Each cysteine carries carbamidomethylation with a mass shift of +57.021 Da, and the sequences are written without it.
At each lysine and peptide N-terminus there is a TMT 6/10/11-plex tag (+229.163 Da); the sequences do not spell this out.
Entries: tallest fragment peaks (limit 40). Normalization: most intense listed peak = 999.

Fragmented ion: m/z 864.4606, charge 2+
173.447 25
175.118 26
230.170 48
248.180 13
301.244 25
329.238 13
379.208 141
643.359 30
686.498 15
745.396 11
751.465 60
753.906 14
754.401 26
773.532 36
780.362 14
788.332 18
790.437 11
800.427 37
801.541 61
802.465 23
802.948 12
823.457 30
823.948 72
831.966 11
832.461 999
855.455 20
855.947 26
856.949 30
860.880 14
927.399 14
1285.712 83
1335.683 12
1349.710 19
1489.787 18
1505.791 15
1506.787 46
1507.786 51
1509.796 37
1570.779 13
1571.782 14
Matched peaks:
- 175.12: y1
- 379.21: y3
- 780.36: y7
- 927.40: y8
- 329.24: b1
- 686.50: b2
- 1349.71: b8
- 1335.68: y10-CH4SO
- 1285.71: b8-CH4SO
- 301.24: a1
- 773.53: a3
- 832.46: parent-CH4SO²⁺
- 855.46: parent-H2O²⁺
- 855.95: parent-NH3²⁺
- 230.17: whole tag
Best match: VKDM[+15.9949]SQADFGR - 0.99
Monoisotopic mass: 1726.9078 Da; Precursor error: -0.7 ppm; Share of listed intensity explained: 68%; Cleavages seen: 6 of 10; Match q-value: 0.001; Precursor neutral mass: 1726.907 Da; Order not shown by the fragments: S5-D8, F9-G10

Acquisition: The sample under study is from Arabidopsis thaliana. Sample details: material: seedling. The proteins had been digested by trypsin. Measured on Q Exactive (HCD).